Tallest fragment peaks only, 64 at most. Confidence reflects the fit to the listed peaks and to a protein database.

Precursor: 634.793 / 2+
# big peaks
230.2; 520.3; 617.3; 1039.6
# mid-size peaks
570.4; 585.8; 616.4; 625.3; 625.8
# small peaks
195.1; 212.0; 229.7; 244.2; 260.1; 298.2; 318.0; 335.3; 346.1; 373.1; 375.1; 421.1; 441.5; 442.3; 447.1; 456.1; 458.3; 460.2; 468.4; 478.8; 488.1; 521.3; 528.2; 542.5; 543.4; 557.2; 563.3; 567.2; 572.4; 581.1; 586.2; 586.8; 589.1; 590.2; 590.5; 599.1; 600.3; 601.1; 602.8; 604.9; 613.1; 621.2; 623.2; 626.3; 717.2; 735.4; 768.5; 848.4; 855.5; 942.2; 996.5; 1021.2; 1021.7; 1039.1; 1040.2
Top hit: TQPSSFSSGASGR
Confidence: 99%
Explained intensity: 53% | From protein: HECT-type E3 ubiquitin transferase (AB1Y20_007617, A0AB34IW00) | Protein positions: 104-116 | Taxon: Prymnesium parvum
Assignments:
- 212.0: b2-H2O
- 230.2: b2
- 520.3: y11++
- 621.2: y7
- 625.8: prec-H2O++
- 735.4: b7
- 768.5: y8
- 855.5: y9
- 1039.6: y11

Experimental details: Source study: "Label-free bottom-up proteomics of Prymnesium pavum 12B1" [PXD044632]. The origin of the sample is Prymnesium parvum. Sample conditions: strain: 12B1; material: lyophilized cell pellet; extract: tryptic peptides (urea/SDS lysate). Protein cleavage by trypsin. Setup: Orbitrap Fusion, CID. The fragment scans are low resolution (about ±0.5 m/z).